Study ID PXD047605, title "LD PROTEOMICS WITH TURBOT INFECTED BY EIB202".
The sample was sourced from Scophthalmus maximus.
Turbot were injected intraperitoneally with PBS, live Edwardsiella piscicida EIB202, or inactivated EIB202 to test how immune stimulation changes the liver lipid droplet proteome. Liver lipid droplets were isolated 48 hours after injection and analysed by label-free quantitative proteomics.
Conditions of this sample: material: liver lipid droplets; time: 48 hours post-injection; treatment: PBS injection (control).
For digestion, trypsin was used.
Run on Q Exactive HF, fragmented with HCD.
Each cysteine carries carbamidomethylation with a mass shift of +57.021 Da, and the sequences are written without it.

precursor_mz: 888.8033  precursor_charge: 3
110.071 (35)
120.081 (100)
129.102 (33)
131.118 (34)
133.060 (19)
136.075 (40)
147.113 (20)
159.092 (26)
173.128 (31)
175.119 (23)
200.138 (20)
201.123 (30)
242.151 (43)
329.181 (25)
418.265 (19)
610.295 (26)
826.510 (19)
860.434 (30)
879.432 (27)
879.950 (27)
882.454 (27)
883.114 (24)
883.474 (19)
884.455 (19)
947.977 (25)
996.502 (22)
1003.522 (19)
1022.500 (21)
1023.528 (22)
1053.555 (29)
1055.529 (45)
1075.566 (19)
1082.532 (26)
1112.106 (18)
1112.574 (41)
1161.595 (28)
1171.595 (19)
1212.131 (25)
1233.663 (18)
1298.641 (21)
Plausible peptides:
1) LQSLLSQQFTDLESAYHSVVGLTK, probable
Mods: none
Molecular formula: C119H190N30O39
Calculated mass: 2663.3806 Da
Bonds covered: 6 of 23
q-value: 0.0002
Order not fixed by the main ion series: L1-Q2, S6-Q7, Q8-V20, G21-T23
Identified fragments: 147.113: y(1) +K | 418.265: y(4) +GLT | 947.977: y(17)++ | 1055.529: y(19)++ +SQ | 1212.131: y(22)++ +SLL | 242.151: b(2) +LQ | 329.181: b(3) +S | 129.102: y(1)-H2O | 201.123: y(4)-NH3++ | 883.114: p-NH3+++ | 110.071: immonium H | 120.081: immonium F | 136.075: immonium Y